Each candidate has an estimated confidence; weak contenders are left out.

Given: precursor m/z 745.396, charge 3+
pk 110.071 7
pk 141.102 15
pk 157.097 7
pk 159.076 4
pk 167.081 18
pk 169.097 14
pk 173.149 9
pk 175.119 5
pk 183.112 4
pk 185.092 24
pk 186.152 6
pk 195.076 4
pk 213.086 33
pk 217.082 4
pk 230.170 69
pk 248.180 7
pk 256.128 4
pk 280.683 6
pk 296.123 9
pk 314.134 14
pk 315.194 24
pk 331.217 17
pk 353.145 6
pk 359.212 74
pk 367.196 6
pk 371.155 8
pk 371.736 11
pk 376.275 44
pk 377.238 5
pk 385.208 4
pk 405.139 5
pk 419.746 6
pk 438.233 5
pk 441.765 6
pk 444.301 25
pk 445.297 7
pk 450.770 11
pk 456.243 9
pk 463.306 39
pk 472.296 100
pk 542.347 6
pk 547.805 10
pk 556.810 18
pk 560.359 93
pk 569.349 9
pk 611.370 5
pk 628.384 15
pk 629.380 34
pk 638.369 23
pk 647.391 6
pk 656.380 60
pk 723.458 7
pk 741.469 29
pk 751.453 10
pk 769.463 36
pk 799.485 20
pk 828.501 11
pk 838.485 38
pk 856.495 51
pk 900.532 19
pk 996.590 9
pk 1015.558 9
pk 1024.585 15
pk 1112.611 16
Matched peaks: 376.275 y1 | 463.306 y2 | 560.359 y3 | 280.683 y3^2+ | 359.212 b1 | 472.296 b2 | 569.349 b3 | 656.380 b4 | 769.463 b5 | 856.495 b6 | 1024.585 b8 | 445.297 y2-H2O | 542.347 y3-H2O | 629.380 y4-H3PO4 | 315.194 y4-H3PO4^2+ | 371.736 y5-H3PO4^2+ | 799.485 y6-H3PO4 | 900.532 y7-H3PO4 | 450.770 y7-H3PO4^2+ | 1015.558 y8-H3PO4 | 1112.611 y9-H3PO4 | 556.810 y9-H3PO4^2+ | 638.369 b4-H2O | 751.453 b5-H2O | 838.485 b6-H2O | 331.217 a1 | 444.301 a2 | 628.384 a4 | 741.469 a5 | 828.501 a6 | 996.590 a8 | 141.102 int. PA-CO | 157.097 int. PS-CO | 159.076 int. TG | 167.081 int. PS-H2O | 169.097 int. PA | 185.092 int. PS | 213.086 int. PD | 217.082 int. DT | 256.128 int. SPA | 296.123 int. PDT-H2O | 314.134 int. PDT | 371.155 int. PDTG | 385.208 int. PSLS | 230.170 intact tag
Possible sequences:
1. (+229.16)-ELPSLSPAPDTGLS(+79.97)PSK(+229.16) [very high]
Mods: a TMT 6/10/11-plex tag on the N-terminus, phosphorylation on S14 and a TMT 6/10/11-plex tag on K17
Monoisotopic mass: 2233.1649 Da
Share of listed intensity explained: 90%
Protein: Phosphatidylinositol 4-kinase beta (PI4KB, Q9UBF8)
Protein's organism: Homo sapiens
Neutral mass: 2233.166 Da
Order not shown by the fragments: P7-A8, P9-S14

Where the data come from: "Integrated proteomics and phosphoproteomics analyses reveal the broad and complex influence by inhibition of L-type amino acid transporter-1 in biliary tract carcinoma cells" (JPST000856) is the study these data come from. The sample originates from Homo sapiens. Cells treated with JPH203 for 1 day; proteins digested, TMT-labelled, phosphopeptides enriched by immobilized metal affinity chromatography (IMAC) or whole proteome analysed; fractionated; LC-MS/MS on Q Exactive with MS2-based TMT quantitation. Experimental condition: strain: HuCCT1; material: biliary tract cancer cells; extract: IMAC phosphopeptide enrichment. The protease here was trypsin. These spectra were measured on Q Exactive.